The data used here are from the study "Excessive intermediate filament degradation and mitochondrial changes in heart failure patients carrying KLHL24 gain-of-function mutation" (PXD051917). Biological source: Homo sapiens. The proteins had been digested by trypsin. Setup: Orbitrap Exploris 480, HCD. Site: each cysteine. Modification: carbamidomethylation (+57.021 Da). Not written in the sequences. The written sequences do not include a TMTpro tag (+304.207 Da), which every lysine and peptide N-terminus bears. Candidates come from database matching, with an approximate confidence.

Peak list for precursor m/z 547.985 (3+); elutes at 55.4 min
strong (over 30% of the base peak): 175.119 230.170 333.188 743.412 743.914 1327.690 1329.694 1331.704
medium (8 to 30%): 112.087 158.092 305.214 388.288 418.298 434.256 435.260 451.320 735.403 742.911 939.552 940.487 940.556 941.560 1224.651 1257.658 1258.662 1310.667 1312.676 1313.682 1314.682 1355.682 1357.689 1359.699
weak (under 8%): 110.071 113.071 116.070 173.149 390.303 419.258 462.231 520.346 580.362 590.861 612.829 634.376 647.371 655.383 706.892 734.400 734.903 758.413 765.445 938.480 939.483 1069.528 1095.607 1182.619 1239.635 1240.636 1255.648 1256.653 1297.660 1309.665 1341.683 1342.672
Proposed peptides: {"LESNKEGTR": 0.90}
Matched intensity: 18%
Bonds covered: 6 of 8
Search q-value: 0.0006
Peak annotations: 112.087 is immonium R-NH3 | 158.092 is y(1)-NH3+ | 175.119 is y(1)+ | 305.214 is tag ion | 333.188 is y(3)+ | 390.303 is a(1)+ | 418.298 is b(1)+ | 462.231 is y(4)+ | 590.861 is b(5)++ | 612.829 is y(8)++ | 634.376 is b(3)+ | 655.383 is b(6)++ | 1095.607 is y(7)+ | 1224.651 is y(8)+